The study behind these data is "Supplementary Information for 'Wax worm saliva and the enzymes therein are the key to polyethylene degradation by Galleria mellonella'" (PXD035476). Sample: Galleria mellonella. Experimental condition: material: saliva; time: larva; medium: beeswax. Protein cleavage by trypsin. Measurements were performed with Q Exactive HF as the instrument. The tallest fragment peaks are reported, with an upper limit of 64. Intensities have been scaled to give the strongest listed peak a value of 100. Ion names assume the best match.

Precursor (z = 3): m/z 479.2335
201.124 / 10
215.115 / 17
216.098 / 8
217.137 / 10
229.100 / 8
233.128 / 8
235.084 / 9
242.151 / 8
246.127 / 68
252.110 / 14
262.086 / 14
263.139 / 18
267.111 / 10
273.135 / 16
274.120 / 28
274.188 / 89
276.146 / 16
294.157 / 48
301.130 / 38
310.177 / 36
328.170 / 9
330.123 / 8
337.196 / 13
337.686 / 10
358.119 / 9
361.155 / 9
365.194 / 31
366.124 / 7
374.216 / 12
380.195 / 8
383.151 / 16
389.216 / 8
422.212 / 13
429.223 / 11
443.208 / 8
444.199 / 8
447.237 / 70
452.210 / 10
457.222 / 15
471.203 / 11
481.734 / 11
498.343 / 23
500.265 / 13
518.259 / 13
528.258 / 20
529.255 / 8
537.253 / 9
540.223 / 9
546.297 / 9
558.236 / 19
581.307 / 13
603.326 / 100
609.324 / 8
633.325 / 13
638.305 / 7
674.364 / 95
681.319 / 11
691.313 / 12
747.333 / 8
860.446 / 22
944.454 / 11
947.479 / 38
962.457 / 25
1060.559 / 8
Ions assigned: 603.326 = y5, 674.364 = y6, 447.237 = y3, 294.157 = internal GVH, 947.479 = y8, 310.177 = y2, 365.194 = internal AGVH, 860.446 = y7, 558.236 = b6-H2O, 457.222 = internal GVHY, 422.212 = y7-NH3^2, 681.319 = y12-NH3^2, 471.203 = b5-H2O, 429.223 = y3-H2O, 337.686 = y6^2, 358.119 = b4-H2O, 361.155 = internal C[+57.0215]LS, 216.098 = b3, 1060.559 = y9
Sequences that fit:
- GGTC[+57.0215]LSWAGVHYK (prob. 99%)
Modifications: carbamidomethylation on C4 | Elemental formula: C64H94N18O18S | Theoretical neutral mass: 1434.6714 Da | Mass error: +5.0 ppm | Intensity explained: 45% | Bonds covered: 8 of 12 | From protein: Hemocytin (LOC113515727, A0ABM3N1K1) | Taxon: Galleria mellonella | Order not fixed by the main ion series: G1-T3, G9-V10, Y12-K13